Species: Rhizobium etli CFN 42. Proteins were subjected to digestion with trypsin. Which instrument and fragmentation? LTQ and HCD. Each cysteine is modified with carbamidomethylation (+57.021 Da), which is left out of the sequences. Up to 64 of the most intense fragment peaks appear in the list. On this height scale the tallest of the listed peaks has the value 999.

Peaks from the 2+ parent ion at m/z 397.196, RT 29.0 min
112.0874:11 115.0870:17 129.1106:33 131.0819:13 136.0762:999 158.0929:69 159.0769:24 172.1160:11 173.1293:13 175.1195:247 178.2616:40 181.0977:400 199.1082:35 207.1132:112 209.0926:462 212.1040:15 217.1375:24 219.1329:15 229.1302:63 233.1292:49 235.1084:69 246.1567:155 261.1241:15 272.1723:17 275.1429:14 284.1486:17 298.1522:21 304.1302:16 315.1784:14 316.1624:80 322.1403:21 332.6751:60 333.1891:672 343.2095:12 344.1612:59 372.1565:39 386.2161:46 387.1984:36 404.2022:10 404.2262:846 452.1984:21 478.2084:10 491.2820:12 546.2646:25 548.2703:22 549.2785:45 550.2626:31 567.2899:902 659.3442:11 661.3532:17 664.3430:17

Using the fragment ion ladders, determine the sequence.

Neutral mass 792.377 Da (precursor m/z 397.196, 2+).

y series, C-terminal end first, starting from the mass of water plus a proton (19.018):
y1 175.1195: +156.1017 = R
y2 246.1567: +71.0372 = A
y3 333.1891: +87.0324 = S
y4 404.2262: +71.0371 = A
y5 567.2899: +163.0637 = Y
y6 664.3430: +97.0531 = P
From the final y ion to the whole peptide (MH+): 129.04 = E

Peptide: EPYASAR | calculated mass: 792.377 Da.

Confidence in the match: 0.99
Fragment annotation: 112.09 -> imm R-NH3, 131.08 -> int(AS-CO), 136.08 -> imm Y, 158.09 -> y1-NH3, 159.08 -> int(AS), 175.12 -> y1, 199.11 -> a2, 207.11 -> int(YA-CO), 209.09 -> b2-H2O, 229.13 -> y2-NH3, 233.13 -> int(PY-CO), 235.11 -> int(YA), 246.16 -> y2, 261.12 -> int(PY), 275.14 -> y5-H2O^2, 284.15 -> y5^2, 304.13 -> int(YAS-H2O), 315.18 -> y3-H2O, 316.16 -> y3-NH3, 322.14 -> int(YAS), 332.68 -> y6^2, 333.19 -> y3, 372.16 -> b3-H2O, 386.22 -> y4-H2O, 387.20 -> y4-NH3, 404.23 -> y4, 549.28 -> y5-H2O, 550.26 -> y5-NH3, 567.29 -> y5, 664.34 -> y6